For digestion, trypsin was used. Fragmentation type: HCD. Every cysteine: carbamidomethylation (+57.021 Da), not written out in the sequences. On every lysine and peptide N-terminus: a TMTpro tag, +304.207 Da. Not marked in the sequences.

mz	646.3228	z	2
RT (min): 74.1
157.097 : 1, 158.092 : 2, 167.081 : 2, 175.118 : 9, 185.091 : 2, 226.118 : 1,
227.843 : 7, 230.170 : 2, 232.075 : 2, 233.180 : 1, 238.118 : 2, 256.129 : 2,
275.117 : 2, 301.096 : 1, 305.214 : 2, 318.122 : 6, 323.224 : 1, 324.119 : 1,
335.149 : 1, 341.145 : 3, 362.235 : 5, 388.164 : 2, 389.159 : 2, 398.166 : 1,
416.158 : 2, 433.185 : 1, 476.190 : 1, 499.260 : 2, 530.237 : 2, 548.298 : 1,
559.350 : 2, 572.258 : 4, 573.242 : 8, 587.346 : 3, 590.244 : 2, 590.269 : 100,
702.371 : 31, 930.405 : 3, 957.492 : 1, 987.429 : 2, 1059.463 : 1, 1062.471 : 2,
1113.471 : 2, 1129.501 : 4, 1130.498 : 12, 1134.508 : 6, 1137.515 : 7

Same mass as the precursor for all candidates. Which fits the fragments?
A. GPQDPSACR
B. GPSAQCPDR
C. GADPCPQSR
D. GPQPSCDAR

Best fit: A
Matched fragment ions of the b and y series: 8 for A, 3 for B, 4 for C and 4 for D.

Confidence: firm
Fragment annotation: 157.10 [int PS-CO], 158.09 [y1-NH3], 167.08 [int PS-H2O], 175.12 [y1], 185.09 [int PS], 226.12 [int PQ], 232.08 [int AC], 238.12 [int PSA-H2O], 256.13 [int PSA], 305.21 [cleaved tag], 318.12 [y2-NH3], 335.15 [y2], 341.15 [int PQD], 362.24 [b1], 389.16 [y3-NH3], 416.16 [int PSAC], 476.19 [y4-NH3], 559.35 [a3], 572.26 [y5-H2O], 573.24 [y5-NH3], 587.35 [b3], 590.27 [y5], 702.37 [b4], 930.41 [y8], 957.49 [b7]